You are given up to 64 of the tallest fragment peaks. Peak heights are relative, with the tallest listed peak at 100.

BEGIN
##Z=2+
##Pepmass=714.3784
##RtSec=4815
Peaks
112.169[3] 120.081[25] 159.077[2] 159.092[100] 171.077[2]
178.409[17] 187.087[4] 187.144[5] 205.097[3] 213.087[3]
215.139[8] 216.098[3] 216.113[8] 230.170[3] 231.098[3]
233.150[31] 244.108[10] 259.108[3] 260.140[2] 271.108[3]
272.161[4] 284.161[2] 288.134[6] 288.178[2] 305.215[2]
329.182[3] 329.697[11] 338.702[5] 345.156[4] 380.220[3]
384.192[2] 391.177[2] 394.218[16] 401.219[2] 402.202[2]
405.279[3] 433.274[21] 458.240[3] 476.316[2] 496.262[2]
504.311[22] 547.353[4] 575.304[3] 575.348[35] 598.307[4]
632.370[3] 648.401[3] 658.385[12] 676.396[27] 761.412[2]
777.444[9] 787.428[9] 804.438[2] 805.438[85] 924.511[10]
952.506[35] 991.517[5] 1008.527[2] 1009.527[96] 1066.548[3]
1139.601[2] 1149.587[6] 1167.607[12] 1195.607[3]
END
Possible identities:
1) [TMTpro]-QAATEFGWTL [0.99]
Chemical formula: C60[13C]7H99N13[15N]2O19
Calculated mass: 1426.7417 Da
Explained intensity: 83%
Bonds covered: 8 of 9
Protein: 6-phosphogluconate dehydrogenase, decarboxylating (PGD, P52209)
Organism: Homo sapiens
Neutral mass: 1426.742 Da
Termini: one end was not made by the enzyme
Order taken from the database: T9-L10
Peak annotations: 233.150 is y2+, 433.274 is b1+, 504.311 is b2+, 575.348 is b3+, 676.396 is b4+, 805.438 is b5+, 952.506 is b6+, 1009.527 is b7+, 1195.607 is b8+, 215.139 is y2-H2O+, 401.219 is y3-H2O+, 458.240 is y4-H2O+, 658.385 is b4-H2O+, 787.428 is b5-H2O+, 991.517 is b7-H2O+, 405.279 is a1+, 476.316 is a2+, 547.353 is a3+, 648.401 is a4+, 777.444 is a5+, 924.511 is a6+, 1167.607 is a8+, 205.097 is int(FG), 213.087 is int(TE-H2O), 216.113 is int(GW-CO), 231.098 is int(TE), 244.108 is int(GW), 260.140 is int(WT-CO), 288.134 is int(WT), 345.156 is int(GWT), 391.177 is int(FGW), 120.081 is immonium F, 159.092 is immonium W, 305.215 is tag ion

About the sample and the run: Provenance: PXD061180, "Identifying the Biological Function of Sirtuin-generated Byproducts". The sample was prepared from Homo sapiens. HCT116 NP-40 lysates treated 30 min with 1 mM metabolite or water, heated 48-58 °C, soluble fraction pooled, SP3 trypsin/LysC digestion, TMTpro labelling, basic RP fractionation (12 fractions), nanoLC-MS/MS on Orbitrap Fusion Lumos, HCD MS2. Conditions of this sample: strain: HCT116; material: cell lysate; extract: soluble fraction after 48-58 °C heat gradient; multiplexed treatments: water control, O-acetyl-ADP-ribose, ADP-ribose, nicotinamide, NAD, AMP (1 mM each). Proteins were subjected to digestion with trypsin. Data were collected with HCD fragmentation on Orbitrap Fusion Lumos.